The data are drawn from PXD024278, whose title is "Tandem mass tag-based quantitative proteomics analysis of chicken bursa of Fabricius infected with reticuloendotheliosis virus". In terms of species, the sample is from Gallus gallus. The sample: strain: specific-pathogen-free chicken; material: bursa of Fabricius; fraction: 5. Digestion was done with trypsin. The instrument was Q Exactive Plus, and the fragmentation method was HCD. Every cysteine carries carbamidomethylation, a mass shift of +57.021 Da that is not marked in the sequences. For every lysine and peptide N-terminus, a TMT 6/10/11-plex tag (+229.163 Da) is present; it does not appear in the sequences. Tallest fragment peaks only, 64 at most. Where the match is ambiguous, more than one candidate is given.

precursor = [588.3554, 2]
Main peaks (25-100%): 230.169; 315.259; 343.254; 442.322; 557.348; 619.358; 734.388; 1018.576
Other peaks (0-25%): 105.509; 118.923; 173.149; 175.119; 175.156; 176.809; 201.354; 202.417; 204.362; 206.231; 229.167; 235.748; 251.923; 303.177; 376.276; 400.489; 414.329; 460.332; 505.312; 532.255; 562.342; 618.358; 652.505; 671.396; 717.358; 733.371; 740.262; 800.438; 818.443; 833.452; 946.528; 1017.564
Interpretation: LVN(deam)GGEK (near certain, 99%)
PTMs: deamidation on N3; Calculated monoisotopic mass: 1174.6963 Da; Explained intensity: 75%; Bonds covered: 6 of 6; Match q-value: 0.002; Precursor neutral mass: 1174.696 Da
Peak assignments:
230.169	cleaved tag
315.259	a1
343.254	b1
376.276	y1
414.329	a2
442.322	b2
505.312	y2
557.348	b3
562.342	y3
619.358	y4
671.396	b5
717.358	y5-NH3
734.388	y5
800.438	b6
833.452	y6